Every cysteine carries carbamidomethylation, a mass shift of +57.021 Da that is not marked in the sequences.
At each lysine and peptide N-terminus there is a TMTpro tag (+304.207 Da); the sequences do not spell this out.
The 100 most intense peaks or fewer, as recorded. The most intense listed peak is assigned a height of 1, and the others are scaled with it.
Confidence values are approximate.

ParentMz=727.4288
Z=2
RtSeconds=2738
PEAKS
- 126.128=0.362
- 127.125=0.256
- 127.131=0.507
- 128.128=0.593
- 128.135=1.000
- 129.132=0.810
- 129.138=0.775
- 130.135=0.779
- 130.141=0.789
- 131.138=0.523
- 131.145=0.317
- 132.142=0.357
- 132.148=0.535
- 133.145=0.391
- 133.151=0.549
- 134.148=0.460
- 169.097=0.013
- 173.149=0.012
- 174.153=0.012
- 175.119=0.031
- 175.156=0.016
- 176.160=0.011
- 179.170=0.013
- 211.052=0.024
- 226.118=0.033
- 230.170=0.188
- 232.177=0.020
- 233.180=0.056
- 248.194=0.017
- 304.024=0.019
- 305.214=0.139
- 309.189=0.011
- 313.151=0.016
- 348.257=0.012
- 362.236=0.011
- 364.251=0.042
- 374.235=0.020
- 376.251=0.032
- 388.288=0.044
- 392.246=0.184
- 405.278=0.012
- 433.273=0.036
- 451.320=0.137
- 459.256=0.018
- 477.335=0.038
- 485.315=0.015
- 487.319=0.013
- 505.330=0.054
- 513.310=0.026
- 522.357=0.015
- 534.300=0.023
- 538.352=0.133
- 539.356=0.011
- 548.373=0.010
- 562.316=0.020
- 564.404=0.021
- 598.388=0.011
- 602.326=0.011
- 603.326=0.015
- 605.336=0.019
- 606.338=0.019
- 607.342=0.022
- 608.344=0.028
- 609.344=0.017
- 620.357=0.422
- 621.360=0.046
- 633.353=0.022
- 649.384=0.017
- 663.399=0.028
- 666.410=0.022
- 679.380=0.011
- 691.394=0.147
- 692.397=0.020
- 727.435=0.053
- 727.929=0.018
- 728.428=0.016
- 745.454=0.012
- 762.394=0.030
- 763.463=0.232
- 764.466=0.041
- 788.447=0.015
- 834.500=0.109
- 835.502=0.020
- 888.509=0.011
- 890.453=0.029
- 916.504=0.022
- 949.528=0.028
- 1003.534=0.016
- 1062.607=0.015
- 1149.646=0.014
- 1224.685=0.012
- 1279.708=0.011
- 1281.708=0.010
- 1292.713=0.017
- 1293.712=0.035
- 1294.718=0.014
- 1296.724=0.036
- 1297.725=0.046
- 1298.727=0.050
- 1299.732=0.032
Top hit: SIDAPQSK 99%
Modified residues: only the fixed ones
Chemical formula: C51[13C]14H110N12[15N]4O20
Calculated monoisotopic mass: 1452.8433 Da
Precursor mass error: -0.2 ppm
Intensity explained: 89%
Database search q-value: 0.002
Observed mass: 1452.843 Da
Residues the ladder does not order: none
Marked peaks:
ion	m/z
reporter ion	126.128
reporter ion	127.125
reporter ion	127.131
reporter ion	128.128
reporter ion	128.135
reporter ion	129.132
reporter ion	129.138
reporter ion	130.135
reporter ion	130.141
reporter ion	131.138
reporter ion	131.145
reporter ion	132.142
reporter ion	132.148
reporter ion	133.145
reporter ion	133.151
reporter ion	134.148
AP internal	169.097
PQ internal	226.118
cleaved tag	305.214
PQS internal	313.151
a(1)	364.251
b(1)	392.246
y(1)	451.320
a(2)	477.335
b(2)-H2O	487.319
b(2)	505.330
y(2)	538.352
y(2) iso1	539.356
b(3)	620.357
b(3) iso1	621.360
y(3)-NH3	649.384
a(4)	663.399
y(3)	666.410
b(4)	691.394
b(4) iso1	692.397
y(4)-H2O	745.454
y(4)	763.463
y(4) iso1	764.466
b(5)	788.447
y(5)	834.500
y(5) iso1	835.502
a(6)	888.509
b(6)	916.504
y(6)	949.528
b(7)	1003.534
y(7)	1062.607

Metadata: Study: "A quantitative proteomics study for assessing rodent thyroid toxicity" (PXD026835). The specimen is from Rattus norvegicus. Recorded for this sample: strain: Wistar (RjHan:WI), male; material: liver; fraction: 2. Protein cleavage by trypsin. Fragmentation: HCD; instrument: Q Exactive HF.